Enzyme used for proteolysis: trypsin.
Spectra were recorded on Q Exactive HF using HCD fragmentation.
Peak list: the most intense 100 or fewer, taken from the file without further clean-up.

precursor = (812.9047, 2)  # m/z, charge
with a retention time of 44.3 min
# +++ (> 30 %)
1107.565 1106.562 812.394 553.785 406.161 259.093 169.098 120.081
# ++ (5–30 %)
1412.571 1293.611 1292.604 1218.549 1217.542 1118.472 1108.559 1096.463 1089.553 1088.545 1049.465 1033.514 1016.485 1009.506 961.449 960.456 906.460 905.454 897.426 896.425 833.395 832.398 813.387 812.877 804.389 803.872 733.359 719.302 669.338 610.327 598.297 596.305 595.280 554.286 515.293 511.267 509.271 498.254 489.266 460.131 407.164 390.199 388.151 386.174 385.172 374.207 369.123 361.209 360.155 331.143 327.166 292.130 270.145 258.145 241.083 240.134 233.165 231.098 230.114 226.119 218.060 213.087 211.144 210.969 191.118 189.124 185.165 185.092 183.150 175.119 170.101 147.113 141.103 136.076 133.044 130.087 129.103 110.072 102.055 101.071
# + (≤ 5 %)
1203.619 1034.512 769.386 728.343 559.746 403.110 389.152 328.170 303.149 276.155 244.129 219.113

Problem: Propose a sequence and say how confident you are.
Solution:
1. EEFLPIYHSAYQK 99%

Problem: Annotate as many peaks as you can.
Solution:
y1 147.113
y4 509.271
y5 596.305
y6 733.359
y7 896.425
y8 1009.506
y9 1106.562
y9++ 553.785
y10++ 610.327
b2 259.093
b3 406.161
y1-H2O 129.103
y1-NH3 130.087
y2-NH3 258.145
y9-H2O 1088.545
b2-H2O 241.083
b3-H2O 388.151
a1 102.055
a2 231.098
parent-NH3++ 804.389
internal LP-CO 183.150
internal LP 211.144
internal YQ 292.130
internal PIY 374.207
internal EFL 390.199
internal PIYH 511.267
internal PIYHS 598.297
internal PIYHSA 669.338
Q immonium 101.071
H immonium 110.072
F immonium 120.081
Y immonium 136.076
b3-H2O isotope 389.152
b3 isotope 407.164
y9++ isotope 554.286
y7 isotope 897.426
y9-H2O isotope 1089.553
y9 isotope 1107.565
y9 2nd isotope 1108.559

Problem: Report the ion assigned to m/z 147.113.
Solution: The ion at m/z 147.113 is y1, corresponding to the last residue (K), charge 1+.

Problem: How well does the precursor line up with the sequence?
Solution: The theoretical value, m/z 812.9039, yields a relative error of +0.9 ppm.

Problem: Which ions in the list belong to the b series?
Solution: b2 and b3.

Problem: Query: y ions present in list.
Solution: y1, y4, y5, y6, y7, y8, y9 and y10.